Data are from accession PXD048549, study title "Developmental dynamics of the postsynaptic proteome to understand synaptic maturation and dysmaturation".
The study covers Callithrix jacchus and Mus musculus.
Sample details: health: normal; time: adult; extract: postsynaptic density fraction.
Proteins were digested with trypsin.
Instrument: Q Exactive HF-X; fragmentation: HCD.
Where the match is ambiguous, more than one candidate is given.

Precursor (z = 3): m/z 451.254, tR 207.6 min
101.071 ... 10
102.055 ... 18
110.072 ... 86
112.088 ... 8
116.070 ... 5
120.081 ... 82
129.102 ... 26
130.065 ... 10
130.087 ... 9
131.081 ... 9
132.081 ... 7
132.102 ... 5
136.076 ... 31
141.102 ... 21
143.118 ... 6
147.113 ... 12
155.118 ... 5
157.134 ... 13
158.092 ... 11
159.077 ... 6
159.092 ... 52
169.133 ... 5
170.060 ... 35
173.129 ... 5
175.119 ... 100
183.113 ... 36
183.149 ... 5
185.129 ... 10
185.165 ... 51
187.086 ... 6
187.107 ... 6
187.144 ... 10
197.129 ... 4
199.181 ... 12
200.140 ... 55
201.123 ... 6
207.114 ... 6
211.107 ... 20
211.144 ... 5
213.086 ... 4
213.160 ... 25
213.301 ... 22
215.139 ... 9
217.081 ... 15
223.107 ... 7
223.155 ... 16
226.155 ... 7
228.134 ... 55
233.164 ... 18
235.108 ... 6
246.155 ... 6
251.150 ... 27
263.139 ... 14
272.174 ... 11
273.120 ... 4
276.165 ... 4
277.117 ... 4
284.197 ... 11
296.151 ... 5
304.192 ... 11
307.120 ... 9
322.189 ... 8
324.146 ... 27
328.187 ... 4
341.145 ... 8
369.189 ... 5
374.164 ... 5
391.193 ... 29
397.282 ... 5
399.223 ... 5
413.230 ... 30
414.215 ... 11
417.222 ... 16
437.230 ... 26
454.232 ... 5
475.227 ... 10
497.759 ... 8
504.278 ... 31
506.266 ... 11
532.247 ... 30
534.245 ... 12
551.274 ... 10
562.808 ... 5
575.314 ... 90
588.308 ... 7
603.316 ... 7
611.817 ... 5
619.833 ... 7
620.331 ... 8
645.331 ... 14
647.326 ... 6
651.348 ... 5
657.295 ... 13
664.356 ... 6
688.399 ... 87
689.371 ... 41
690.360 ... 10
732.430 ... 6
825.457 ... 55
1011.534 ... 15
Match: INLWHLAITDR
Probability: 99%
Not ruled out: none close
Mods: none | Calculated mass: 1350.7408 Da | Explained intensity: 55% | Bonds covered: 9 of 10 | Order not shown by the fragments: T9-D10
Assignments:
y1 175.119
y5 575.314
y6 688.399
imm(H) 110.072
y7 825.457
b2 228.134
a2 200.140
imm(W) 159.092
y4 504.278
y7 2+ 413.230
y3 391.193
int. HL 251.150
int. WH 324.146
int. LWH 437.230
b2-NH3 211.107
int. HL-CO 223.155
y8 1011.534
int. TD 217.081
int. LA-CO 157.134
int. NLW 414.215
y1-NH3 158.092
y8 2+ 506.266
int. IT-CO 187.144
int. LA 185.129
int. NLWH 551.274
int. IT 215.139
y10 2+ iso1 620.331
imm(R-NH3) 112.088
int. HLA 322.189
y8-NH3 2+ 497.759
y10 2+ 619.833
b5 664.356
b5-NH3 647.326
int. WH-CO 296.151
y9 2+ 562.808
y3-NH3 374.164
int. IT-H2O 197.129
y2-NH3 273.120